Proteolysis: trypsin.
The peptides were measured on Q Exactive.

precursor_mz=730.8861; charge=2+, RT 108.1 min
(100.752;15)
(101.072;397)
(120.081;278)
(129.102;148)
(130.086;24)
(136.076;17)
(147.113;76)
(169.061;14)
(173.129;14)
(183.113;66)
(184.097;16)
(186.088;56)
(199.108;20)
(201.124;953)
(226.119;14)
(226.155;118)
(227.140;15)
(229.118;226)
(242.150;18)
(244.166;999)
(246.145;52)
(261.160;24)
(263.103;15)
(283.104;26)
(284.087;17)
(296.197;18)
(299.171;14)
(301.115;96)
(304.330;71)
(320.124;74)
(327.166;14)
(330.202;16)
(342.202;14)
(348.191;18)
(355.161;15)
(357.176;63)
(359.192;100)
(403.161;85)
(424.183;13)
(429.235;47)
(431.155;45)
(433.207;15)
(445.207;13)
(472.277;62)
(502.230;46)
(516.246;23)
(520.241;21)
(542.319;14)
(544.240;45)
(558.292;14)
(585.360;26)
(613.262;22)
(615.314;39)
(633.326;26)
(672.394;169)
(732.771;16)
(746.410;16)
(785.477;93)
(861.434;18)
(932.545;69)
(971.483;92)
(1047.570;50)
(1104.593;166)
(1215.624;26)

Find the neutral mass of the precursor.
1459.758 Da, where the mass equals 2 times (m/z − 1.00728).

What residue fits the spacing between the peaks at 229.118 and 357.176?
Gap: 128.058 | Match: glutamine (Q) | Residue mass: 128.059

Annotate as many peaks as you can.
y1 at 147.113, y2 at 244.166, y3 at 359.192, y4 at 472.277, y5 at 585.360, y6 at 672.394, y7 at 785.477, y8 at 932.545, y9 at 1047.570, y10 at 1104.593, b2 at 229.118, b3 at 357.176, y1-H2O at 129.102, y1-NH3 at 130.086, y2-H2O at 226.155, y2-NH3 at 227.140, y11-NH3 at 1215.624, b9-H2O at 971.483, a2 at 201.124, QG internal at 186.088, LQ internal at 242.150, FL internal at 261.160, DF internal at 263.103, LQG internal at 299.171, QGD internal at 301.115, GDF internal at 320.124, LLD internal at 342.202, FLS internal at 348.191, SLLD internal at 429.235, GDFL internal at 433.207, immonium Q at 101.072, immonium F at 120.081

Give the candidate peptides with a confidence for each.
{"DLQGDFLSLLDPK": "99%"}

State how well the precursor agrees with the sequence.
Calculated m/z 730.8852 implies an error of +1.2 ppm.

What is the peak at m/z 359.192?
The signal at m/z 359.192 is annotated y3: the last 3 residues (DPK), charge 1+.